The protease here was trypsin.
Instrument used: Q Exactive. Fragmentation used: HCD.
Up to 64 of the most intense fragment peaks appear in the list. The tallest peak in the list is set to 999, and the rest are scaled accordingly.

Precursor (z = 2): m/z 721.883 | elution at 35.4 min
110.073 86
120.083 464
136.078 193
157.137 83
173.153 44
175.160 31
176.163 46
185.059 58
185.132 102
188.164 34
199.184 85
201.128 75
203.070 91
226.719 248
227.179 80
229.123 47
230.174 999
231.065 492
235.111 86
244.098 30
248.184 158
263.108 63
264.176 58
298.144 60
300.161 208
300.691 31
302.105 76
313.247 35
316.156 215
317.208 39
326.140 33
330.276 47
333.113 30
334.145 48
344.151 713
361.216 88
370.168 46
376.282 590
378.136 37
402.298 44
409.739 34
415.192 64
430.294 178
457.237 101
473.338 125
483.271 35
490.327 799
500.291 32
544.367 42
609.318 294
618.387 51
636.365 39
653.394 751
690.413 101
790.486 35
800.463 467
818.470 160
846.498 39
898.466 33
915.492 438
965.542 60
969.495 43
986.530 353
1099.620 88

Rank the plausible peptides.
DDILADFYNK(tmt)
Probability correct: 99%

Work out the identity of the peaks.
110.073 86 ?
120.083 464 imm(F)
136.078 193 imm(Y)
157.137 83 internal LA-CO
173.153 44 ?
175.160 31 ?
176.163 46 ?
185.059 58 ?
185.132 102 internal LA
188.164 34 ?
199.184 85 internal IL-CO
201.128 75 internal DI-CO
203.070 91 a2
226.719 248 ?
227.179 80 internal IL
229.123 47 internal DI
230.174 999 tag ion
231.065 492 b2
235.111 86 internal DF-CO
244.098 30 ?
248.184 158 ?
263.108 63 internal DF
264.176 58 ?
298.144 60 ?
300.161 208 internal LAD
300.691 31 ?
302.105 76 ?
313.247 35 ?
316.156 215 a3
317.208 39 ?
326.140 33 b3-H2O
330.276 47 ?
333.113 30 ?
334.145 48 internal ADF
344.151 713 b3
361.216 88 ?
370.168 46 ?
376.282 590 y1
378.136 37 ?
402.298 44 ?
409.739 34 ?
415.192 64 ?
430.294 178 ?
457.237 101 b4
473.338 125 ?
483.271 35 ?
490.327 799 y2
500.291 32 ?
544.367 42 ?
609.318 294 ?
618.387 51 ?
636.365 39 y3-NH3
653.394 751 y3
690.413 101 ?
790.486 35 ?
800.463 467 y4
818.470 160 ?
846.498 39 ?
898.466 33 y5-NH3
915.492 438 y5
965.542 60 ?
969.495 43 y6-NH3
986.530 353 y6
1099.620 88 y7

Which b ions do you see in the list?
b2, b3 and b4.

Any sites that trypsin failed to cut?
Count: 0.